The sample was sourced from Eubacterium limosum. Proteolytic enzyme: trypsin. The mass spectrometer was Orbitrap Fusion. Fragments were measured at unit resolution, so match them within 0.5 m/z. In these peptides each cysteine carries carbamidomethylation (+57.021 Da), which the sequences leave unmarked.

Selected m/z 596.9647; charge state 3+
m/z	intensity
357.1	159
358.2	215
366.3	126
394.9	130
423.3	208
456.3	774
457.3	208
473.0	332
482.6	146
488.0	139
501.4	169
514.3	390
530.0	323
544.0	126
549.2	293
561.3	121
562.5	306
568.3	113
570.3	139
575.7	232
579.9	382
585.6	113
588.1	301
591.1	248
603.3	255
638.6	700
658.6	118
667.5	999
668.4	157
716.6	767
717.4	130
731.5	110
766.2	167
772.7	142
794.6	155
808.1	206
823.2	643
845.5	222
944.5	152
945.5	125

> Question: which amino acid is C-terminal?
R, that is, arginine.

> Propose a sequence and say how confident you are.
SGGGVRPGFEGGQM[+15.9949]PLAR
P(correct): 99%
Close rivals: none

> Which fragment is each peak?
- b14++, 667.5
- y4, 456.3
- y13++, 716.6
- y12++, 638.6
- y16++, 823.2
- b6, 514.3
- b10++, 473.0
- b12++ or y15+++, 530.0
- y5, 603.3
- precursor-H2O+++, 591.1
- y8, 845.5
- b5, 358.2
- y4 13C, 457.3
- y8++, 423.3
- b17++, 808.1
- b11++, 501.4
- y14++, 766.2
- y15++, 794.6
- b10, 944.5
- b16++, 772.7
- y9++, 488.0
- y7++, 394.9
- y6++, 366.3
- y10++, 561.3
- y17+++, 568.3
- y6, 731.5

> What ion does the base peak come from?
The ion observed at m/z 667.5 is b14++. It represents the first 14 residues (SGGGVRPGFEGGQM), charge 2+.